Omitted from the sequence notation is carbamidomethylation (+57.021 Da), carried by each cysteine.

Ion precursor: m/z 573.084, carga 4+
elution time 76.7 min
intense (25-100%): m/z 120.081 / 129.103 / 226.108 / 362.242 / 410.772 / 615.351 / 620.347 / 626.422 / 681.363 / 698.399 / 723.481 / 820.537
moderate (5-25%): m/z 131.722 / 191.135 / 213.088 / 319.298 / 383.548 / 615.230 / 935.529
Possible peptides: {"QRPDALKFTSIPDPPPVVLAK": "60%", "something unlisted": "40%"}
Labelled peaks: {"626.422": "y6", "723.481": "y7", "362.242": "y7++", "820.537": "y8", "410.772": "y8++", "681.363": "b6", "129.103": "y1-H2O", "620.347": "b11-H2O++", "213.088": "int(PD)", "120.081": "Imm-F"}

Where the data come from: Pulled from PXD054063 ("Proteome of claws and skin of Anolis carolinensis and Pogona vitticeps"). Organisms in this study: Anolis carolinensis and Pogona vitticeps. Recorded for this sample: material: back skin. Proteolytic enzyme: trypsin. The peptide ions were fragmented by HCD; the mass spectrometer was Orbitrap Exploris 480.